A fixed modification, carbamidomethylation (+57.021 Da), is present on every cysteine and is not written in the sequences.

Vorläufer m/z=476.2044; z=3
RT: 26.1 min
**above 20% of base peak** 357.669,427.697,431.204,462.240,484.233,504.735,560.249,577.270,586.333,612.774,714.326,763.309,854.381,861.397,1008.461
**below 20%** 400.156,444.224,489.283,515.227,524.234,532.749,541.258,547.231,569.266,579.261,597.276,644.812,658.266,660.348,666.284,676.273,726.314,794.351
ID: DSSEFFHDPSMK
ID confidence: 99%
Mods: none | Molecular formula: C62H87N15O22S | Calculated monoisotopic mass: 1425.5871 Da | Intensity explained: 52% | Cleavages seen: 7 of 11 | Neutral mass: 1425.591 Da | Residues whose order the peaks leave open: D1-S2, P9-K12
Marked peaks:
mz,ion
462.240,y4
714.326,y6
861.397,y7
357.669,y6^2
504.735,y8^2
431.204,y7^2
612.774,y10^2
577.270,y5
1008.461,y8
560.249,y5-NH3
547.231,int FFHD
569.266,y9^2
444.224,y4-H2O

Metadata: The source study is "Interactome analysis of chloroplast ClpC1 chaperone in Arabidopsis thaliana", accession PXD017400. Sampled organism(s): Arabidopsis thaliana. In vivo substrate trapping of the chloroplast chaperone CLPC1 in Arabidopsis thaliana. Rosette leaf extracts from plants expressing STREPII-tagged CLPC1 wild type or a Walker B trap mutant were affinity purified and analysed by gel-slice LC-MS/MS to find enriched interactors. The sample: material: rosette leaf, StrepTactin affinity eluate. The peptides come from proteins digested with trypsin. Instrument | Q Exactive.